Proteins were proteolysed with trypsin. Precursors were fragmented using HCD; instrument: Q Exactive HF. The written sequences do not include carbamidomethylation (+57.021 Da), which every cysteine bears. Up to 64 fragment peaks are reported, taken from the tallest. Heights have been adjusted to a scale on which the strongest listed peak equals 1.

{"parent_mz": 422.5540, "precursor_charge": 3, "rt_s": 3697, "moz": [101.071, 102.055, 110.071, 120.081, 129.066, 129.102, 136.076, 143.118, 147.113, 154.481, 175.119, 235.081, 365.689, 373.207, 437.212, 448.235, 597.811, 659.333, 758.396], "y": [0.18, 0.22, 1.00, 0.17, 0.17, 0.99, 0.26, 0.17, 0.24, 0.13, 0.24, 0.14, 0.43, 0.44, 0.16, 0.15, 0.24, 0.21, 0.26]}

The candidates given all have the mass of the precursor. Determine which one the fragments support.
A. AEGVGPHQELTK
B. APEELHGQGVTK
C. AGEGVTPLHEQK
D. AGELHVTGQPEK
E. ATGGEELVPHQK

Chosen: D (AGELHVTGQPEK). Number of matched b and y ions: 2 for A, 2 for B, 3 for C, 7 for D and 2 for E.

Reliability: very strong, 99%
What each peak is: 110.071: imm. H, 129.102: y1-H2O, 373.207: y3, 758.396: y7, 597.811: y11^2, 147.113: y1, 102.055: imm. E, 659.333: y6, 101.071: a2, 129.066: b2, 437.212: int(GELH), 448.235: y8^2